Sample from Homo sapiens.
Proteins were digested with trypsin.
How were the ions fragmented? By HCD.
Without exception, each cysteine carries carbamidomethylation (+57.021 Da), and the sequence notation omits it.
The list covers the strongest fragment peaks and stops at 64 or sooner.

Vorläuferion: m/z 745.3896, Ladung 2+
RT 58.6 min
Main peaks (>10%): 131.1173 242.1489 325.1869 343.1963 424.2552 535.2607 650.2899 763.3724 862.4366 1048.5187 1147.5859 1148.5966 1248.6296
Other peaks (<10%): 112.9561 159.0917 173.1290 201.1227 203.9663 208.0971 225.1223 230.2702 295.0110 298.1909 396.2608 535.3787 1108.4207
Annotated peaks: 159.0917: imm(W) | 173.1290: TV-CO internal | 201.1227: TV internal | 225.1223: b(2)-NH3 | 242.1489: b(2) | 325.1869: b(3)-H2O | 343.1963: b(3) | 424.2552: b(4)-H2O | 535.2607: y(4) | 650.2899: y(5) | 763.3724: y(6) | 862.4366: y(7) | 1048.5187: y(8) | 1147.5859: y(9) | 1148.5966: y(9) isotope | 1248.6296: y(10)
Shortlist:
1. IQTVWVLDSWSR - almost certain
Modified residues: none; Monoisotopic mass: 1488.7725 Da; Precursor mass error: -5.3 ppm; Intensity explained: 89%; Precursor neutral mass: 1488.765 Da; Stretches of unproven order: I1-Q2, S9-R12